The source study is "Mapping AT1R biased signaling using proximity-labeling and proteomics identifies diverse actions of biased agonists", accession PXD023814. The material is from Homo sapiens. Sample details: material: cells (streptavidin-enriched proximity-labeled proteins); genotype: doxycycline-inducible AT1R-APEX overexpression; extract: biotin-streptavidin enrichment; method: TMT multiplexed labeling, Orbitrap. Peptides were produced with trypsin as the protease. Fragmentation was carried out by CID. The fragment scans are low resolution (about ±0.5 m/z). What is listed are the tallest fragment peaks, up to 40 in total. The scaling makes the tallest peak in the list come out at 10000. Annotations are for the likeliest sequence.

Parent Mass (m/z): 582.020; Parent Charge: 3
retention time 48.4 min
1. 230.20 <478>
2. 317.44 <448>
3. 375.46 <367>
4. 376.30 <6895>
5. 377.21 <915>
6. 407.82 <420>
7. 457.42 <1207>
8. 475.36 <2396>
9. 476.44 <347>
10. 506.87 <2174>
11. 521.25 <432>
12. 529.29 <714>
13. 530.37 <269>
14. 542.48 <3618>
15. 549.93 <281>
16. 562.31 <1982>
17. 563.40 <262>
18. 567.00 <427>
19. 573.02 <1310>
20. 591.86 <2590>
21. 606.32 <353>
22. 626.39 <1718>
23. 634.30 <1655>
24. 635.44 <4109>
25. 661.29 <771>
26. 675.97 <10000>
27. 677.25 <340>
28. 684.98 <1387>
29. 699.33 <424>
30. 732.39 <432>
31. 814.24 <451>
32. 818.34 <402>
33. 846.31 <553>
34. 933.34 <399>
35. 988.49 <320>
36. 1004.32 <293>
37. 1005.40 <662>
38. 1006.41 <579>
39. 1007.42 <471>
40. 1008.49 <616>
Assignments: y1 = 376.30, y2 = 475.36, y3 = 562.31, y4 = 661.29, y5 = 732.39, b6 = 814.24, b9 2+ = 542.48, b10 2+ = 591.86, b11 2+ = 635.44, b12 2+ = 684.98, b11-H2O 2+ = 626.39, b12-H2O 2+ = 675.97, y1 isotope = 377.21, y2 isotope = 476.44, y3 isotope = 563.40
Peptide call: (tmt)-SPM(ox)PGVVVAVSVK(tmt)
Assignment confidence: uncertain
Next best: (tmt)-SPMP(ox)GVVVAVSVK(tmt) - outside chance
Source protein: Propionyl-CoA carboxylase alpha chain, mitochondrial (PCCA, P05165)
Position in protein: 664-676
Precursor neutral mass: 1743.038 Da